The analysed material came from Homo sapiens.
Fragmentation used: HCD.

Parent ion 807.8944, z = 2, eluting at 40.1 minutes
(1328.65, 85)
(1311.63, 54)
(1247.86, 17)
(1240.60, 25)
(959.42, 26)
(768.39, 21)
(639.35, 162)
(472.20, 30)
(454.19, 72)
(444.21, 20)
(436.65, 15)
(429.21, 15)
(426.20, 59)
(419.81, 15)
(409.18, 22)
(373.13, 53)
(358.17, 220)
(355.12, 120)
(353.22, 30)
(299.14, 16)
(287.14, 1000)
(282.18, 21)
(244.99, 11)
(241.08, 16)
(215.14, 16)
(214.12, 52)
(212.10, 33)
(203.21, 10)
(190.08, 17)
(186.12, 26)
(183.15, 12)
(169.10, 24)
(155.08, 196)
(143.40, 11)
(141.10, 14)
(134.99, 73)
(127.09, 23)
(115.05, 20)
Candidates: {"NVTPNSYAEPLAAPGGG": "90%"}
Bonds covered: 7 of 16; Protein match: Homeobox protein Hox-C10 (HOXC10, Q9NYD6); Neutral mass: 1613.774 Da; Order taken from the database: N1-V2, T3-A8, P10-L11
Fragment matches: 287.14 = y4; 358.17 = y5; 155.08 = PG internal; 639.35 = y8; 1328.65 = b13; 1311.63 = b13-NH3; 214.12 = b2; 212.10 = PN internal; 353.22 = PLAA internal; 186.12 = a2; 169.10 = AP internal; 127.09 = PG-CO internal; 282.18 = PLA internal; 768.39 = y9; 115.05 = y2-H2O; 190.08 = y3; 299.14 = PNS internal; 429.21 = y6; 141.10 = AP-CO internal